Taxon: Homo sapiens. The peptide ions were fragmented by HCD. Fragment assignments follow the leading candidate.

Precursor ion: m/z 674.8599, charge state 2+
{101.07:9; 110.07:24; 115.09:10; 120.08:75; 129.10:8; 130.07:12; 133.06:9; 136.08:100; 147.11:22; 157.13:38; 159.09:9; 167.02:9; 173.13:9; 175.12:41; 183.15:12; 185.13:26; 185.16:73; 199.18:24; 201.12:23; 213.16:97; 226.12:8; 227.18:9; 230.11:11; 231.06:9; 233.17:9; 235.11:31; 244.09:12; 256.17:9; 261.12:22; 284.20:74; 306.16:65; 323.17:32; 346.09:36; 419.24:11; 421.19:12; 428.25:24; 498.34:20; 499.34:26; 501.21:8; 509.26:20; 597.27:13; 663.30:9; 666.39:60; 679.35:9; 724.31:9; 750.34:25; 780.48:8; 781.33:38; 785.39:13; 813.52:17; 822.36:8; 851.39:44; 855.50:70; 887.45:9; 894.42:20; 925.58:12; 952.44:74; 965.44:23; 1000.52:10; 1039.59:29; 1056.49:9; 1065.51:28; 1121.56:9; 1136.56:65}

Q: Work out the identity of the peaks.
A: 175.12 y(1) | 306.16 y(2) | 421.19 y(3) | 750.34 y(6) | 851.39 y(7) | 952.44 y(8) | 1065.51 y(9) | 1136.56 y(10) | 213.16 b(2) | 284.20 b(3) | 185.16 a(2)

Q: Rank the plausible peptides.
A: VLALTTSLEDMR
Match confidence: 99%
Also possible: none found

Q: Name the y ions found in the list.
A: y1, y2, y3, y6, y7, y8, y9 and y10.